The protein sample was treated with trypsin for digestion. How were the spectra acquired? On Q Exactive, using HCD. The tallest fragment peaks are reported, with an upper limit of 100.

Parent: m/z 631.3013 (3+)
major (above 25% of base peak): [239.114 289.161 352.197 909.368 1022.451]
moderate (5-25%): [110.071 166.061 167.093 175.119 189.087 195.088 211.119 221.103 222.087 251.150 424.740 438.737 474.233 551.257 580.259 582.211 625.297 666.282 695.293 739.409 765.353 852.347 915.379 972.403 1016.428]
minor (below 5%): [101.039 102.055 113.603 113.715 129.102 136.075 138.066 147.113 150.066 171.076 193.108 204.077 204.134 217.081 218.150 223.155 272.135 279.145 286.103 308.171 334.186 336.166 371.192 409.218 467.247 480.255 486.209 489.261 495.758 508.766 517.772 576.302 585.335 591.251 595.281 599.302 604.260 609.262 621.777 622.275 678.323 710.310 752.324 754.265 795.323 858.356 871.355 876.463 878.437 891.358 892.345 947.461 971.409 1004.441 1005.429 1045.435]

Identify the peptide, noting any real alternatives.
VSRELPGHTGYLSC[+57.0215]C[+57.0215]R
How sure: near certain, 99%

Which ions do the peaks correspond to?
102.055 (Imm-E); 110.071 (Imm-H); 136.075 (Imm-Y); 175.119 (y1); 438.737 (b8^2+); 480.255 (b9-18^2+); 489.261 (b9^2+); 508.766 (b10-18^2+); 517.772 (b10^2+); 582.211 (y4); 585.335 (b5); 599.302 (b11^2+); 625.297 (precursor-18^3+); 695.293 (y5); 739.409 (b7); 858.356 (y6); 876.463 (b8); 915.379 (y7); 1016.428 (y8)

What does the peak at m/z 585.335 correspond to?
It is b5 at m/z 585.335: the first 5 residues (VSREL), charge 1+.